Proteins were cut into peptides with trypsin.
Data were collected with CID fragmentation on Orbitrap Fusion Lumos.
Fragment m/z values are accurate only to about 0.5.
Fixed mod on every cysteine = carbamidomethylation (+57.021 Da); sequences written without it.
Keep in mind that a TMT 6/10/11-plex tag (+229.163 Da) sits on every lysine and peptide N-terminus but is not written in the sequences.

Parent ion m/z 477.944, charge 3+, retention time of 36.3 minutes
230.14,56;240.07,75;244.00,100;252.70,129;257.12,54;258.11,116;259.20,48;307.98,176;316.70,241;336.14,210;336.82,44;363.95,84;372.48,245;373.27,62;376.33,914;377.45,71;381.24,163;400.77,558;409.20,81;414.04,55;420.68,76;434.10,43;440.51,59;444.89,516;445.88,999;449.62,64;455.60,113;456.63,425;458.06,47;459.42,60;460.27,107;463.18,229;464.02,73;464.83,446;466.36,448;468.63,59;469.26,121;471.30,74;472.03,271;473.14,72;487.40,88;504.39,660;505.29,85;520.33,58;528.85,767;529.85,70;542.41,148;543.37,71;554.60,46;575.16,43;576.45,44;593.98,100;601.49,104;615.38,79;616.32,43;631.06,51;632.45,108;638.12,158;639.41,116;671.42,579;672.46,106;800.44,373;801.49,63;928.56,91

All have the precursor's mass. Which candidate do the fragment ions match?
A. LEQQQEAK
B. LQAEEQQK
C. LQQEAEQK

Option B.

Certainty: confident, 99%
Peak assignments:
252.70,y2++
316.70,y3++
336.14,b4++
372.48,y4-H2O++
376.33,y1
377.45,y1 isotope
381.24,y4++
400.77,b5++
445.88,y5++
464.83,b6++
471.30,b2
472.03,precursor-H2O+++
487.40,y2-NH3
504.39,y2
505.29,y2 isotope
528.85,b7++
542.41,b3
543.37,b3 isotope
615.38,y3-NH3
632.45,y3
671.42,b4
672.46,b4 isotope
800.44,b5
801.49,b5 isotope
928.56,b6